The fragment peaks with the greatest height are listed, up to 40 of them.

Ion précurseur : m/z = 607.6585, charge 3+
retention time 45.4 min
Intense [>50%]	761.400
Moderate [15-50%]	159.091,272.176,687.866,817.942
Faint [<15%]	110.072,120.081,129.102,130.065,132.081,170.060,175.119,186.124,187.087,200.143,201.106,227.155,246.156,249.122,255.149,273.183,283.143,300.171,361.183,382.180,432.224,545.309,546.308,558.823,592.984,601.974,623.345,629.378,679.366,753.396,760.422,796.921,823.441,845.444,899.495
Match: WIFEESLRMPLIMR
How sure: 99%
PTMs: none
Explained intensity: 66%
Bonds covered: 8 of 13
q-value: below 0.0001
From protein: Sulfatase (Amuc_1074, B2UR15)
Residues: 383-396
Protein's organism: Akkermansia muciniphila
Observed mass: 1819.954 Da
Identified fragments: F immonium (120.081) | W immonium (159.091) | y1 (175.119) | a2 (272.176) | b2 (300.171) | y9^2 (558.823) | y10^2 (623.345) | y5 (629.378) | y11^2 (687.866) | y6 (760.422) | y12^2 (761.400) | y13^2 (817.942) | y7-NH3 (899.495)

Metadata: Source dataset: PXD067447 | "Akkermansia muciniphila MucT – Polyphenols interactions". Organism: Akkermansia muciniphila ATCC BAA-835. Sample details: strain: MucT (ATCC BAA-835); material: cells; medium: basal medium; treatment: vehicle control; time: 12 h. Digestion of the proteins employed trypsin. The spectra come from Orbitrap Exploris 480, and fragmentation was by HCD.